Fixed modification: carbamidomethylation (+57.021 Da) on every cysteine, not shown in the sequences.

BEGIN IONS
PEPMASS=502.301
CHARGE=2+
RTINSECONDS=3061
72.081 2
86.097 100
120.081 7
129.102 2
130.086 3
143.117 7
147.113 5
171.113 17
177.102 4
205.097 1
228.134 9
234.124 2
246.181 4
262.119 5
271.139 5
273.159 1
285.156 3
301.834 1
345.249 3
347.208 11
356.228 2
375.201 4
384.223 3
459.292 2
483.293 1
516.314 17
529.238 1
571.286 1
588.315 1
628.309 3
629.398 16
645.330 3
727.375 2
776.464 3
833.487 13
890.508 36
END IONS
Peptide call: IGGFLGNVVK [confident, 99%]
Modified residues: none; Backbone bonds with an ion: 9 of 9; Protein: BSD domain-containing protein (SMACR_06329, A0A8S8ZWI4); Protein positions: 53-62; Order not shown by the fragments: none
Identified fragments: 147.113: y1, 246.181: y2, 345.249: y3, 459.292: y4, 516.314: y5, 629.398: y6, 776.464: y7, 833.487: y8, 890.508: y9, 171.113: b2, 228.134: b3, 375.201: b4, 129.102: y1-H2O, 130.086: y1-NH3, 143.117: a2, 347.208: a4, 177.102: int. GF-CO, 205.097: int. GF, 262.119: int. GGF, 271.139: int. GNV, 285.156: int. LGN, 384.223: int. LGNV, 72.081: immonium V, 86.097: immonium L/I, 120.081: immonium F

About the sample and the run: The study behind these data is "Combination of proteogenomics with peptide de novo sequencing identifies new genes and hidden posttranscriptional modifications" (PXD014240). The sample material stems from Sordaria macrospora. Sample details: strain: R19027 (wild type); genotype: wild type; genome: PRJNA391581; material: mycelium; time: 7 days; medium: BMM liquid medium; method: trypsin digestion, pH 8. Proteolysis was carried out with trypsin.